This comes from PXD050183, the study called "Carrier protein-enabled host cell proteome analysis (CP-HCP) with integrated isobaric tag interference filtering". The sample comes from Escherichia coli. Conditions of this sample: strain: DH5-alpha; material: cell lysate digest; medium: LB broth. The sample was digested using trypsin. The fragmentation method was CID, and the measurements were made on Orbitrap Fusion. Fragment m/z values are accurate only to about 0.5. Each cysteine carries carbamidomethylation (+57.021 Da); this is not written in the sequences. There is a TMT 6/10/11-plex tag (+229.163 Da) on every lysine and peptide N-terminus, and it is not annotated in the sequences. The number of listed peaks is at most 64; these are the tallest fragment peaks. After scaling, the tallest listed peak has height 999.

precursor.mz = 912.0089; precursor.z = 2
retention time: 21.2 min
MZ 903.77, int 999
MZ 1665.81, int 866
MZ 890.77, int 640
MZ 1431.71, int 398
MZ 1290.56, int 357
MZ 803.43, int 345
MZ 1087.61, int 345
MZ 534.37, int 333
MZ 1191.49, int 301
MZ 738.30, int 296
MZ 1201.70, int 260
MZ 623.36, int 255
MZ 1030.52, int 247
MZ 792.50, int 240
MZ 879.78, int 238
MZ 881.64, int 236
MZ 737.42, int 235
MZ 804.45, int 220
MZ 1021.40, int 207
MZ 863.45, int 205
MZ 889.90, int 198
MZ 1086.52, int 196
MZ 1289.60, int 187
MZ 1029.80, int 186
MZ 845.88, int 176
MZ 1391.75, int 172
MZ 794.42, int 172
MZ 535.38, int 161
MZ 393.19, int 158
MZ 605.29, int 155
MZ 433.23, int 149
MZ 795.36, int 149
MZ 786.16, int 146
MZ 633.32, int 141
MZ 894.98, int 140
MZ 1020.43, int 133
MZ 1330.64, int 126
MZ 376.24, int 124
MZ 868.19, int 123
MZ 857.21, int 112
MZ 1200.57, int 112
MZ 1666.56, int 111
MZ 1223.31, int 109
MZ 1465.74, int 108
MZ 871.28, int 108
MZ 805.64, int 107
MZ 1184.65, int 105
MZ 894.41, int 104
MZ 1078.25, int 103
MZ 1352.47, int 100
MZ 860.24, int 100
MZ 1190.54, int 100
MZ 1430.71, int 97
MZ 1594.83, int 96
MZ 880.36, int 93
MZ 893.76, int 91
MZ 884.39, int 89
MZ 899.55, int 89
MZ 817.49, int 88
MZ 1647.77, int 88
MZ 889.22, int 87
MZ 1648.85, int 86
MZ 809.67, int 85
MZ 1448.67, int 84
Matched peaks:
- y(1)+ +K, 376.24
- y(2)+ +G, 433.23
- y(3)+ +T, 534.37
- y(4)+ +V, 633.32
- y(6)+ +GL, 803.43
- y(8)+ +PE, 1029.80
- y(9)+ +G, 1086.52
- y(10)+ +N, 1200.57
- b(1)+ +Y, 393.19
- b(3)+ +TE, 623.36
- b(4)+ +N, 737.42
- b(5)+ +G, 794.42
- b(7)+ +PE, 1020.43
- b(9)+ +GL, 1190.54
- b(10)+ +V, 1289.60
- b(3)-H2O+, 605.29
- y(12)+ or b(12)-NH3+, 1430.71
- y(6)+ isotope, 804.45
Peptide: YTENGPEGLVTGK
Confidence: 99%
Alternatives: none in contention
Modifications: only the fixed ones | Chemical formula: C75[13C]8H133N17[15N]2O26 | Intensity explained: 26% | Bond coverage: 9 of 12 | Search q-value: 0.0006 | Protein: FMN-dependent NADH:quinone oxidoreductase (azoR, Q8X9S9) | Protein positions: 121-133 | Organism: Escherichia coli | Precursor neutral mass: 1822.003 Da | Order not shown by the fragments: T2-E3, P6-E7, G8-L9